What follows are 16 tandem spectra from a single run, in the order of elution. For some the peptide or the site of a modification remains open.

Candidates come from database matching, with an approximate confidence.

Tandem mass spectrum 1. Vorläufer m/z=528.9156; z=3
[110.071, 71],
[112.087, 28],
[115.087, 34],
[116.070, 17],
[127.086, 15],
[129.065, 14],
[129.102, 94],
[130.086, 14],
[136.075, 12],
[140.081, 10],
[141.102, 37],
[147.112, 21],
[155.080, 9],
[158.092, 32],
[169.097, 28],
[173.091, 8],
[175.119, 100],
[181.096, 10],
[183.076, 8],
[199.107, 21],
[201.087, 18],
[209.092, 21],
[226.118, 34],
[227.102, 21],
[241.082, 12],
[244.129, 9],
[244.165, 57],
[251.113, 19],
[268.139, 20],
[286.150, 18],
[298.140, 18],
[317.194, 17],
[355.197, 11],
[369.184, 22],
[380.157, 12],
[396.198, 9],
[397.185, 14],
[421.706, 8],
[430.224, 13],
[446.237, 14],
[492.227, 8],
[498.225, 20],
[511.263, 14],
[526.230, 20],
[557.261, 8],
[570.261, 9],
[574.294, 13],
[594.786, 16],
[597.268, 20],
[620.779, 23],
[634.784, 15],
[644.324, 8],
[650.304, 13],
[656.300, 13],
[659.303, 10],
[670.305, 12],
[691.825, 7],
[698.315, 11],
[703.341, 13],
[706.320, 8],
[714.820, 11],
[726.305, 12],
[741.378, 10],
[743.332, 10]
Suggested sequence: ERE[Dehydrated]EAEREQEAAR [toss-up, 45%]; else E[Dehydrated]REEAEREQEAAR [toss-up, 40%]
The site of the modification is ambiguous.
Interpreted peaks for the first candidate: imm. R-NH3 112.09, y1-NH3 158.09, y1 175.12, b2-H2O 268.14, b2 286.15, y3 317.19, a3 369.18, b3-NH3 380.16, b3 397.19, y7-NH3 2+ 421.71, y7 2+ 430.22, y4 446.24, b4 526.23, y5-NH3 557.26, b9 2+ 570.26, y5 574.29, y10 2+ 594.79, b5 597.27, b10 2+ 634.78, y11 2+ 650.30, b11 2+ 670.31, a6 698.32, y6 703.34, b6 726.31

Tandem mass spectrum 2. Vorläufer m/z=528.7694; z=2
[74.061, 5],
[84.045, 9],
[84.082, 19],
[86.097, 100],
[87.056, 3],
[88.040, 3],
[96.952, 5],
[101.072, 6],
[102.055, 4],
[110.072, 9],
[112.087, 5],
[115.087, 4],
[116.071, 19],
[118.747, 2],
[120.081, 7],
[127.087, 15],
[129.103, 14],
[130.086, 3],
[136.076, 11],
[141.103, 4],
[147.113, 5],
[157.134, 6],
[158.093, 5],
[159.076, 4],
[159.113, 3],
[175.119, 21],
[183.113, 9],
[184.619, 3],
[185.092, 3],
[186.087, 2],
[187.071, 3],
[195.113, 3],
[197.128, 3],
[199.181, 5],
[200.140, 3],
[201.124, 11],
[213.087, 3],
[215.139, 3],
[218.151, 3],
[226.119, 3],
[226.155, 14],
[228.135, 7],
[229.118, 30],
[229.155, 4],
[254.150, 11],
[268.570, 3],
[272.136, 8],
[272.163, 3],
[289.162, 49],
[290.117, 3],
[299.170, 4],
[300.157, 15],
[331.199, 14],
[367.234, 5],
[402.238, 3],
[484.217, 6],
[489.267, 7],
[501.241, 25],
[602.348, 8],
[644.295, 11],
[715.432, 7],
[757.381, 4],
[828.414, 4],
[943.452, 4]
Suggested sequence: LDALE[Methyl]PDNR [very likely, 90%]
Interpreted peaks: imm. L/I 86.10, imm. N 87.06, imm. D 88.04, imm. R-NH3 112.09, y1-NH3 158.09, internal DA-CO 159.08, y1 175.12, internal PD-CO 185.09, internal DA 187.07, a2 201.12, internal PD 213.09, b2 229.12, y2-NH3 272.14, a3 272.16, y2 289.16, b3 300.16, y4-NH3 484.22, y4 501.24, y5 644.30, y6 757.38, y7 828.41, y8 943.45

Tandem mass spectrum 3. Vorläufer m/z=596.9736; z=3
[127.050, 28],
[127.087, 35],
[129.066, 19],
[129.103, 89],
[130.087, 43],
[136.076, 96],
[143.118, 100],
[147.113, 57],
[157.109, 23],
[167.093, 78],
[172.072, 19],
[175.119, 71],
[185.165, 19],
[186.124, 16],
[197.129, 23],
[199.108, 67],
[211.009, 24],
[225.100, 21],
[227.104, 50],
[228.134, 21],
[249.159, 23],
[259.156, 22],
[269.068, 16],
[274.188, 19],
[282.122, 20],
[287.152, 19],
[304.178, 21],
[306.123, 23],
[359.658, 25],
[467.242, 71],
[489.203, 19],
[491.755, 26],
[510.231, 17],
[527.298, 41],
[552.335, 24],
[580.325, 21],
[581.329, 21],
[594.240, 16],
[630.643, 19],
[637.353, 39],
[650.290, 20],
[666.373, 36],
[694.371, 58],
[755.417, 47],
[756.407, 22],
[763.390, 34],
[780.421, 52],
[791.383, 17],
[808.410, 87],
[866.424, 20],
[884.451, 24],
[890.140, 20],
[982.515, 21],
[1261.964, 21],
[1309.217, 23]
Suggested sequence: RFYLGGNPEVEH[Carbamidomethyl]SVK [likely, 70%]
Interpreted peaks: y1-H2O 129.10, y1-NH3 130.09, imm. Y 136.08, y1 147.11, internal LGG 228.13, b2-NH3 287.15, b2 304.18, b3 467.24, internal VEH[Carbamidomethyl]S 510.23, y4 527.30, a4 552.34, b4 580.33, b5 637.35, a6 666.37, b6 694.37, y6 755.42, a7 780.42, b7-NH3 791.38, b7 808.41, y7-H2O 866.42, y7 884.45

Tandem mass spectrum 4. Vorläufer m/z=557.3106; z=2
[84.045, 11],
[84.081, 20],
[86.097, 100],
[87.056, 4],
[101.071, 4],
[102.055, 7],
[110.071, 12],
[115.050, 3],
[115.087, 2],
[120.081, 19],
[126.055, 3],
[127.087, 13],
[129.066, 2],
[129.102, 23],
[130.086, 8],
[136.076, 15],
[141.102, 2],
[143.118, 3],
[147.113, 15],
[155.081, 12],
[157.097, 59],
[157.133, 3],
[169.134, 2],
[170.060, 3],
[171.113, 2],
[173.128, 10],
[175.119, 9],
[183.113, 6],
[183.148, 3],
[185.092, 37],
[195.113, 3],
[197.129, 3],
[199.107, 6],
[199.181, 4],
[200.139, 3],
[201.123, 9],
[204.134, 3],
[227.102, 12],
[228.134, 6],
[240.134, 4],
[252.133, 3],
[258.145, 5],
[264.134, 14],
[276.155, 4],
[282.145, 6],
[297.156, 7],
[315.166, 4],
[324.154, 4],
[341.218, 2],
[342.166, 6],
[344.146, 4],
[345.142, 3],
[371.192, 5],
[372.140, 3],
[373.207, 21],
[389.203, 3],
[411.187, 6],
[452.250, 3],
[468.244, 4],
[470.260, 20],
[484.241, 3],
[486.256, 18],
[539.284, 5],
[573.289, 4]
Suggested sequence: GGLSIISPP[Oxidation]EK [toss-up, 45%]; else GGLSIISP[Oxidation]PEK [long shot, 30%]
The site of the modification is ambiguous.
Interpreted peaks for the first candidate: imm. E-H2O 84.05, imm. K-NH3 84.08, imm. L/I 86.10, a2 87.06, imm. E 102.06, b2 115.05, y1-H2O 129.10, y1-NH3 130.09, y1 147.11, a3 200.14, b3 228.13, y2-H2O 258.15, y2 276.16, b4-H2O 297.16, b4 315.17, y3-H2O 371.19, y3 389.20, y4-H2O 468.24, y4 486.26, y5 573.29

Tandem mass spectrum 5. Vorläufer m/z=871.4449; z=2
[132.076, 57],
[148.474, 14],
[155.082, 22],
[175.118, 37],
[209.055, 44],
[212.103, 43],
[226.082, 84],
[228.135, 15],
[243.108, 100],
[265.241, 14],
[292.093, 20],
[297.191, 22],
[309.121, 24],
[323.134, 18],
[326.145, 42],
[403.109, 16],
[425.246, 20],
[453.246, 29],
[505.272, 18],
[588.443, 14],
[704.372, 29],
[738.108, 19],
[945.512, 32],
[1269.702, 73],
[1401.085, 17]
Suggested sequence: NQTEPGGLGAIAQSAATR [very likely, 90%]
Interpreted peaks: internal PG 155.08, y1 175.12, internal PGG 212.10, b2-NH3 226.08, internal GGL 228.14, b2 243.11, b3-H2O 326.15, internal PGGLGA 453.25, y5 505.27, y7 704.37, y10 945.51, y14 1269.70

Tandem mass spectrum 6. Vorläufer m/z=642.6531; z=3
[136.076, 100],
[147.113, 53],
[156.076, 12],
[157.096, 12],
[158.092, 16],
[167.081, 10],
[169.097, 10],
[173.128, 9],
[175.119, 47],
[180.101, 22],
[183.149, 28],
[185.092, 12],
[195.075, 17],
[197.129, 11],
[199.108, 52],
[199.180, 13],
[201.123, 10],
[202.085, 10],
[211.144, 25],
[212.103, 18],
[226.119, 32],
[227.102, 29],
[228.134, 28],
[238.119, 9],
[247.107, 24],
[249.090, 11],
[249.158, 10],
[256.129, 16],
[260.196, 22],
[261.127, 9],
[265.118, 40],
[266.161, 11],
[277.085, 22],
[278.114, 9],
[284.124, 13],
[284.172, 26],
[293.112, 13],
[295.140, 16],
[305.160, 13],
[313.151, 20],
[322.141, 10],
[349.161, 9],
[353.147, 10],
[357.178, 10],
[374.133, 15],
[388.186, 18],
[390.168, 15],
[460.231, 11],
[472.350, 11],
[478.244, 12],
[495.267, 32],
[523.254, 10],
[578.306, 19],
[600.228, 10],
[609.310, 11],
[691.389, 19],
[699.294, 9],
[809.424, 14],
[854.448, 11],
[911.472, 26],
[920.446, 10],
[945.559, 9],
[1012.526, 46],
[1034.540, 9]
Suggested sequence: EYLM[Oxidation]EPLPQSINPNHK [very likely, 85%]
Interpreted peaks: imm. Y 136.08, y1 147.11, a2 265.12, y2-H2O 266.16, y2 284.17, b2 293.11, internal PQS-H2O 295.14, y5 2+ 305.16, internal PQS 313.15, internal PNH 349.16, b3-H2O 388.19, internal LM[Oxidation]E 390.17, y4-NH3 478.24, y4 495.27, y5 609.31, y7 809.42, y9 1034.54

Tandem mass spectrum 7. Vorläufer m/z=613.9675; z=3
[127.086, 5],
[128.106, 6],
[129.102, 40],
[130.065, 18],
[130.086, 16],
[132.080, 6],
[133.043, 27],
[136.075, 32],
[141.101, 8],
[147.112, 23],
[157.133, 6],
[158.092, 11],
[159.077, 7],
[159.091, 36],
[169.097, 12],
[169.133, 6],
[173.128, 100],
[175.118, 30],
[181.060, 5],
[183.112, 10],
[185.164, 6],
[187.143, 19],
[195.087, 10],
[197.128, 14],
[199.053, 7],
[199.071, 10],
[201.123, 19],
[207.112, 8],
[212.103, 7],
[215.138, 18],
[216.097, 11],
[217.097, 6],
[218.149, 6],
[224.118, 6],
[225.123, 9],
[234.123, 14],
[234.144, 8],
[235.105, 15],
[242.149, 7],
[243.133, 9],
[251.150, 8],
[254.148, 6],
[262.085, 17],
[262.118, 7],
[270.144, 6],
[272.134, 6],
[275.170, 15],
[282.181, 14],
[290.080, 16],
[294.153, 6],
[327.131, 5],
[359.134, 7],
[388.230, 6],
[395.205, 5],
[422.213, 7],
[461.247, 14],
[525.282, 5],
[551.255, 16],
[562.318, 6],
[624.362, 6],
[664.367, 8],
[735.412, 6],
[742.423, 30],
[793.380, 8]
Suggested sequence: SLC[Carbamidomethyl]EWGDLHPALWGAK [very likely, 90%]
Interpreted peaks: y1-H2O 129.10, y1-NH3 130.09, imm. C(cam) 133.04, y1 147.11, imm. W 159.09, a2 173.13, b2-H2O 183.11, b2 201.12, y2 218.15, y3 275.17, internal PAL 282.18, internal WGD 359.13, y4 461.25, internal PALWG 525.28, y7 742.42

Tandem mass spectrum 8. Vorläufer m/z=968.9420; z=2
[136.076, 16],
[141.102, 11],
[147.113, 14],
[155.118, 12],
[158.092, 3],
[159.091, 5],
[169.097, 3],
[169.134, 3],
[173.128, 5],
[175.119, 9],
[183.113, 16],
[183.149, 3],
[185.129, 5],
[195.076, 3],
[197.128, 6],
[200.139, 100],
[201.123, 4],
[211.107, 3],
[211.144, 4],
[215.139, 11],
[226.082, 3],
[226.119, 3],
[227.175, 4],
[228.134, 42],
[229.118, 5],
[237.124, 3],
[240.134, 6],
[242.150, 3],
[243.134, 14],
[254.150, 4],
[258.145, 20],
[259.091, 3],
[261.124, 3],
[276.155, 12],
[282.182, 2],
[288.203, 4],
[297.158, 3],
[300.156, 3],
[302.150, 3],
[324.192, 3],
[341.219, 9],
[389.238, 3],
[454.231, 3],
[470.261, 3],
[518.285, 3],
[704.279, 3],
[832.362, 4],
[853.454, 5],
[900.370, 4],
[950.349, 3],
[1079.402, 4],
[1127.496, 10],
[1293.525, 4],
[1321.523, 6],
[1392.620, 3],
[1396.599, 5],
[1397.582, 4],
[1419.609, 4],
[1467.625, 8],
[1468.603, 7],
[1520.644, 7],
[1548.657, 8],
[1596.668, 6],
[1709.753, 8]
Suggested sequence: NILEASFNTDYEEIEK + a sodium ion in place of a proton (+21.982 Da) (site open) [very likely, 90%]
Interpreted peaks: imm. Y 136.08, y1 147.11, a2 200.14, b2-NH3 211.11, internal LE-CO 215.14, internal IL 227.18, b2 228.13, internal LE 243.13, y2-H2O 258.15, y2 276.16, b3-NH3 324.19, b3 341.22, y3 389.24, b4 470.26, y4 518.29, y6 832.36, y11 1396.60, b12 1419.61, y12 1467.63, a13 1520.64, b13 1548.66, y13 1596.67, y14 1709.75

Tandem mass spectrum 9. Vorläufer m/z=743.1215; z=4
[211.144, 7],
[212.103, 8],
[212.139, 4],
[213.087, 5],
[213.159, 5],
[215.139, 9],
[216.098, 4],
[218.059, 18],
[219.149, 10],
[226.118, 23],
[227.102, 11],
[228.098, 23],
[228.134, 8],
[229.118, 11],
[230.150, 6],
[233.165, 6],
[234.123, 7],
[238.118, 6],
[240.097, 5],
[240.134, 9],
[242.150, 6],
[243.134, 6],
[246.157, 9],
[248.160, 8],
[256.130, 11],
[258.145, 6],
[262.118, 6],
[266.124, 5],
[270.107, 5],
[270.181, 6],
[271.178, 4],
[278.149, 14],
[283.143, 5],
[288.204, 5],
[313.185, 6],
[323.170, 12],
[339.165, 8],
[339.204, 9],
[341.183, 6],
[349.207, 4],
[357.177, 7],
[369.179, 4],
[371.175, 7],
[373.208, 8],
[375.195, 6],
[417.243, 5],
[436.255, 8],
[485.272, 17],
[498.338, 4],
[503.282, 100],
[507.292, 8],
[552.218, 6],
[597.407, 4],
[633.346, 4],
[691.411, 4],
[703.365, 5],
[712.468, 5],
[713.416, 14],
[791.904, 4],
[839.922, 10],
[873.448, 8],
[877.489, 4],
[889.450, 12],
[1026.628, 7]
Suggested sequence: GC[Carbamidomethyl]TPPQLALAWLHHQGNDVC[Carbamidomethyl]PIPGTTK as its M+1 isotope [very likely, 90%]
Interpreted peaks: b2 218.06, y2-H2O 230.15, internal PGT-H2O 238.12, y2 248.16, internal PGT 256.13, internal QLA 313.19, internal PPQ 323.17, internal PQL 339.20, y3 349.21, internal PGTT 357.18, internal C[Carbamidomethyl]PI 371.18, internal PPQL 436.26, y5-H2O 485.27, y5 503.28, internal PPQLA 507.29, y7 713.42, b14 2+ 791.90, y8 873.45

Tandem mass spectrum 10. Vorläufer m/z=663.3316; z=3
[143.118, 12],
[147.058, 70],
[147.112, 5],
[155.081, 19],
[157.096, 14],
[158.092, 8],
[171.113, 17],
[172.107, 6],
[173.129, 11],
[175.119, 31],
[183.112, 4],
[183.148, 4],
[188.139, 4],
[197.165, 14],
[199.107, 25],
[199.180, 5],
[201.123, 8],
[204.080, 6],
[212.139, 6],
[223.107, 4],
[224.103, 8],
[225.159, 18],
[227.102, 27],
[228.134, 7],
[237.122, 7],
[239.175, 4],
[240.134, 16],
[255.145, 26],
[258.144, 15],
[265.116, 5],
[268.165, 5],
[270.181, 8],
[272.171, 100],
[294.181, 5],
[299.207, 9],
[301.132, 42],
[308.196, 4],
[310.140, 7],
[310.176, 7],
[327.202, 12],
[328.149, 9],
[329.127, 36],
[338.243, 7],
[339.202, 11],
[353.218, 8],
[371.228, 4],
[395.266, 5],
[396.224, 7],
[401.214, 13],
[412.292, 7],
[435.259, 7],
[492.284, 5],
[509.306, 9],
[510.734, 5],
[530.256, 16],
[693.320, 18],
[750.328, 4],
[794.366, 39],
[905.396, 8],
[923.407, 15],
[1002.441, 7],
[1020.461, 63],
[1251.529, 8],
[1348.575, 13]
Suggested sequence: GVLGLSLPGC[Propionamide]PETYEEPR [likely, 75%]
Interpreted peaks: internal LG-CO 143.12, internal PG 155.08, b2 157.10, y1-NH3 158.09, internal LG 171.11, internal LS-CO 173.13, y1 175.12, internal LS-H2O 183.11, internal PE-CO 199.11, internal LS 201.12, internal PE 227.10, internal TY-CO 237.12, internal GLS-H2O 240.13, y2-NH3 255.15, internal GLS 258.14, internal TY 265.12, internal LPG 268.17, b3 270.18, y2 272.17, a4 299.21, internal PET-H2O 310.14, b4 327.20, internal PET 328.15, internal PGC[Propionamide] 329.13, internal LGLS 371.23, y3 401.21, b6-H2O 509.31, y8 2+ 510.73, y4 530.26, y5 693.32, y6 794.37, y7-H2O 905.40, y7 923.41, y8 1020.46, y10 1251.53, y11 1348.58

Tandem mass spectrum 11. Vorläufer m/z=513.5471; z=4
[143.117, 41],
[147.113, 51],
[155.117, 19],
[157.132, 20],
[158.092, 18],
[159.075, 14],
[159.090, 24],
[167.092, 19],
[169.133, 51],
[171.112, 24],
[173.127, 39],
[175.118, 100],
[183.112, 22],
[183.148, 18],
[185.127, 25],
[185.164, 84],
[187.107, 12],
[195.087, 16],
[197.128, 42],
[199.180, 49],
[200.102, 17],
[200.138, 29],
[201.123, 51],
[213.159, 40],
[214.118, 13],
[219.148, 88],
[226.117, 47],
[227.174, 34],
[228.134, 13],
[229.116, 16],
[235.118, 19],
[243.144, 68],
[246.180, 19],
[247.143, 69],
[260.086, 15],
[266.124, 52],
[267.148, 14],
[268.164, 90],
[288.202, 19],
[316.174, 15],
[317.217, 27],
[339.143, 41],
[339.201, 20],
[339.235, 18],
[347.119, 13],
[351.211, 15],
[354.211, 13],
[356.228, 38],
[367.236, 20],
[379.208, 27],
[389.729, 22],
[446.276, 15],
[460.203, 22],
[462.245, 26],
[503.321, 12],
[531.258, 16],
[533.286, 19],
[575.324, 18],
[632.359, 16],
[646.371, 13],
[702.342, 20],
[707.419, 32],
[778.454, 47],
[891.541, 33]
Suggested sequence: AK[Carbamyl]LSSGDVFVILAGHPVAVK [likely, 70%]; else [Carbamyl]-AKLSSGDVFVILAGHPVAVK [long shot, 20%]
The site of the modification is ambiguous.
Interpreted peaks for the first candidate: y1 147.11, b2-NH3 226.12, b2 243.14, y2 246.18, internal SGD 260.09, internal AGH 266.12, internal PVA 268.16, y3 317.22, b3-NH3 339.20, internal SSGD 347.12, y7 2+ 354.21, b3 356.23, internal PVAV 367.24, internal LAGH 379.21, y8 2+ 389.73, y9 2+ 446.28, b7 702.34, y7 707.42, y8 778.45, y9 891.54

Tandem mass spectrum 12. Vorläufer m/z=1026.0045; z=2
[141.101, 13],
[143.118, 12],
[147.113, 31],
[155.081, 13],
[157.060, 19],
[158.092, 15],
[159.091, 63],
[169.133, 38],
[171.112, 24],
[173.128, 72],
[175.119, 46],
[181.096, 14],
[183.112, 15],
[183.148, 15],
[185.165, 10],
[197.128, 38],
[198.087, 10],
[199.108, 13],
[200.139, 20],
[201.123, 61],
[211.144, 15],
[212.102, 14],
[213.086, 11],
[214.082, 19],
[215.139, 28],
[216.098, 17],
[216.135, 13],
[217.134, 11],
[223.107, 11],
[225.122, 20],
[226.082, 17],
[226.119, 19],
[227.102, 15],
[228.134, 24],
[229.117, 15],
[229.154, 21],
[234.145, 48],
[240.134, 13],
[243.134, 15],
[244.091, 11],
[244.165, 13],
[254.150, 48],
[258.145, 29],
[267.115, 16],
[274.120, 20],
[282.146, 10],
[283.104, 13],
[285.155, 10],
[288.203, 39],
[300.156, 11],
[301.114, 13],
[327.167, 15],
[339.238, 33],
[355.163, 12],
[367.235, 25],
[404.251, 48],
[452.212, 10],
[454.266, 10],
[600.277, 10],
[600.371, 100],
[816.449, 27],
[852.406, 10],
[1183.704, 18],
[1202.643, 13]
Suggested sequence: SLGSSSSGWSWISEPVGISK [very likely, 90%]
Interpreted peaks: y1 147.11, imm. W 159.09, a2 173.13, b2-H2O 183.11, b2 201.12, y2-H2O 216.14, y2 234.15, b3-H2O 240.13, internal PVG 254.15, b3 258.15, b4-H2O 327.17, internal PVGI 367.24, y4 404.25, internal PVGIS 454.27, y6 600.37, y8 816.45, y11 1202.64

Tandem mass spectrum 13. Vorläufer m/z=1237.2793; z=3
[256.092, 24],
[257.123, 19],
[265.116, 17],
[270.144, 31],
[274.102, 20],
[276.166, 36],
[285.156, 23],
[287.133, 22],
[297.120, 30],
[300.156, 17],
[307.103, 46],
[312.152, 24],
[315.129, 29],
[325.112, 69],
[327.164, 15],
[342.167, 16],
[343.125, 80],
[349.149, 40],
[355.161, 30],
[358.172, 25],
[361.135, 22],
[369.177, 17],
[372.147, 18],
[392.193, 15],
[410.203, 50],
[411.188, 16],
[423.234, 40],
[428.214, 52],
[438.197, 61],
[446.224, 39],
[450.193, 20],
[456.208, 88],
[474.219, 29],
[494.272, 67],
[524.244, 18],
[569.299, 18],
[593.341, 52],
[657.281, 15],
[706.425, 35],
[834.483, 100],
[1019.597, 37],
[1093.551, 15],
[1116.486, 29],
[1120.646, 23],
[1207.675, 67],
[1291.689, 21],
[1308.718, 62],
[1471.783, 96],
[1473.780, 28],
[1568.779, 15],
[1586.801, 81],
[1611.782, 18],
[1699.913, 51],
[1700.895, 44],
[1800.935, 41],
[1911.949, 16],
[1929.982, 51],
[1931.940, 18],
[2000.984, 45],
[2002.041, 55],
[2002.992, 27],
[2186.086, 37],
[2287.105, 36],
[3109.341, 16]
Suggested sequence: EGSSIINSTSVNAYTGQAETLDYTSTK[Carbamidomethyl]GAIVAFTR [likely, 75%]
Interpreted peaks: b3-H2O 256.09, internal GQA 257.12, internal YT 265.12, b3 274.10, y2 276.17, internal VNA 285.16, internal TGQ 287.13, b4-H2O 343.13, internal NAY 349.15, internal TGQA 358.17, b4 361.14, y3 423.23, a5 446.22, b5-H2O 456.21, b5 474.22, y4 494.27, b6-H2O 569.30, y5 593.34, y6 706.43, y8 834.48, y9 1019.60, y20 2+ 1093.55, y10 1120.65, y11 1207.68, y12-NH3 1291.69, y12 1308.72, y13 1471.78, y14-H2O 1568.78, y14 1586.80, y15 1699.91, y16 1800.94, y17-H2O 1911.95, y17 1929.98, y20 2186.09

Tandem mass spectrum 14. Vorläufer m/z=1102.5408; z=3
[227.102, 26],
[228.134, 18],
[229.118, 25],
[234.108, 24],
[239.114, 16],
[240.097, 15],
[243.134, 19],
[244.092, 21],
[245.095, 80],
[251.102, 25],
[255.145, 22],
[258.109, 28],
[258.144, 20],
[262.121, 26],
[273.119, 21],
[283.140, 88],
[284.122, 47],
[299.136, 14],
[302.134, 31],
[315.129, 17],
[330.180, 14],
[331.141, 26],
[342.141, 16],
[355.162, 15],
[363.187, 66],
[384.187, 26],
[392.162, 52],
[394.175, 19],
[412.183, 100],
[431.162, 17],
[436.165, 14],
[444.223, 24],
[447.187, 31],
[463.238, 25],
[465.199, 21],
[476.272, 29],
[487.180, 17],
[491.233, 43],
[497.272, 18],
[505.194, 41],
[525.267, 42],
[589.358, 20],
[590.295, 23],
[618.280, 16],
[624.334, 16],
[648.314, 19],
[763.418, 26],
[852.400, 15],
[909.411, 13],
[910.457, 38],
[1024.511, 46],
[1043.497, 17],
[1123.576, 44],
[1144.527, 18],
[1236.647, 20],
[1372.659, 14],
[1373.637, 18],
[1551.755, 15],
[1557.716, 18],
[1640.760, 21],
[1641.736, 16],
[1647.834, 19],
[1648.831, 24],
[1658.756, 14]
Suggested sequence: DVSYIAQEHTVENATPGQEIVNFC[Propionamide]LLSEK [likely, 75%]
Interpreted peaks: y2-H2O 258.14, internal PGQ 283.14, b3-H2O 284.12, b3 302.13, internal ENA 315.13, y3 363.19, internal NATP 384.19, internal PGQE 412.18, internal NFC[Propionamide] 436.17, b4-H2O 447.19, b4 465.20, y4 476.27, internal PGQEI 525.27, y5 589.36, internal PGQEIV 624.33, y7 910.46, y8 1024.51, b9 1043.50, y9 1123.58, b10 1144.53, y10 1236.65, b12 1372.66, b14 1557.72, b15-H2O 1640.76, b15-NH3 1641.74, y14 1647.83, y14 isotope 1648.83, b15 1658.76

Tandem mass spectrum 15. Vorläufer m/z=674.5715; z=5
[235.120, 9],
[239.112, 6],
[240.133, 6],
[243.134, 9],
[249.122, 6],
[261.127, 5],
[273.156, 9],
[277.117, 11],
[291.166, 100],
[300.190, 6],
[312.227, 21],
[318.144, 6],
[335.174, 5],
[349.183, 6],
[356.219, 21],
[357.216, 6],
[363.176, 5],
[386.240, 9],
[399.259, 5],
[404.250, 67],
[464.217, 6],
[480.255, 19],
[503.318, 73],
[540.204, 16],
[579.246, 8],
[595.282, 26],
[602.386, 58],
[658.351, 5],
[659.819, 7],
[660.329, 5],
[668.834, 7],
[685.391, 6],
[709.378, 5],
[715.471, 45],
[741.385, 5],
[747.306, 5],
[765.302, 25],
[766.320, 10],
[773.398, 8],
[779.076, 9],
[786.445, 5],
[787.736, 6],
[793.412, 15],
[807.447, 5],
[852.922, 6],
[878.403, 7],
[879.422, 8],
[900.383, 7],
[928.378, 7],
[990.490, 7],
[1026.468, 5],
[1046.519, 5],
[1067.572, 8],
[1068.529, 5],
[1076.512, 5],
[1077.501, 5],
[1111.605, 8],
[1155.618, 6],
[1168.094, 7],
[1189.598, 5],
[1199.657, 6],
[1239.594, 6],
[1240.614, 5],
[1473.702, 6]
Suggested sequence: LLEYK[Carbamyl]SKPHTIFLPQHTDADYILVVLSGK [long shot, 25%]; else LLEYKSK[Carbamyl]PHTIFLPQHTDADYILVVLSGK [long shot, 15%]
The site of the modification is ambiguous.
Interpreted peaks for the first candidate: internal PH 235.12, internal HT 239.11, internal LE 243.13, y3-H2O 273.16, y3 291.17, internal VLS 300.19, internal LVV 312.23, b3 356.22, internal VLSG 357.22, internal PQH 363.18, y4-H2O 386.24, internal VVLS 399.26, y4 404.25, y5 503.32, y6 602.39, y7 715.47, b20 3+ 793.41, b13 2+ 807.45, b20 2+ 1189.60

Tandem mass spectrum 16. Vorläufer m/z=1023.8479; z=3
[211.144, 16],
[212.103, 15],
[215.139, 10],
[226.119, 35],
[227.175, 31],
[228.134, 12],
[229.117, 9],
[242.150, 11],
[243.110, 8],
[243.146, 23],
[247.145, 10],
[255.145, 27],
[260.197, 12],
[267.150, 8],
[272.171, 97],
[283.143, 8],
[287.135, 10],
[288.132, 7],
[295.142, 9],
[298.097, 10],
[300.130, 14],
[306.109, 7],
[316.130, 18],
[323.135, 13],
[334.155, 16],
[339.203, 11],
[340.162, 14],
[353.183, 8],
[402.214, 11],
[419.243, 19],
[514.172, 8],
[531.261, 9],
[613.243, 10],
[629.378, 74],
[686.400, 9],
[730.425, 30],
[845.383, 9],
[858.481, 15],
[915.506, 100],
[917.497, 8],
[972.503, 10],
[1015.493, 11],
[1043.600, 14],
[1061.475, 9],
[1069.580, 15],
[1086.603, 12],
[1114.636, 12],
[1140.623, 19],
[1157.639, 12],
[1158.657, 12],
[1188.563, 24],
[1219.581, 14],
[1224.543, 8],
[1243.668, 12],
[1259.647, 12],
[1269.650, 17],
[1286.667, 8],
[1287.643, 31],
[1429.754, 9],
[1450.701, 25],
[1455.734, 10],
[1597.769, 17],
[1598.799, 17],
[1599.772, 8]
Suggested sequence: ILFTSLC[Carbamidomethyl]HTDVYFWEAK[Carbamyl]GQTPLFPR [very likely, 90%]
Interpreted peaks: internal PL 211.14, b2 227.18, internal AK[Carbamyl] 243.15, y2-NH3 255.15, y2 272.17, internal GQT 287.14, internal WE-CO 288.13, internal C[Carbamidomethyl]H 298.10, internal WE 316.13, internal FW 334.16, y3-NH3 402.21, y3 419.24, internal C[Carbamidomethyl]HTD 514.17, y5 629.38, y6 730.43, y7 858.48, y8 915.51, b8 972.50, y9-NH3 1069.58, y9 1086.60, y10-NH3 1140.62, y10 1157.64, b10 1188.56, a11 1259.65, b11 1287.64, b12 1450.70, y12-NH3 1455.73, b13 1597.77

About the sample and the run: The proteins underwent trypsin digestion. Spectra were acquired by HCD fragmentation.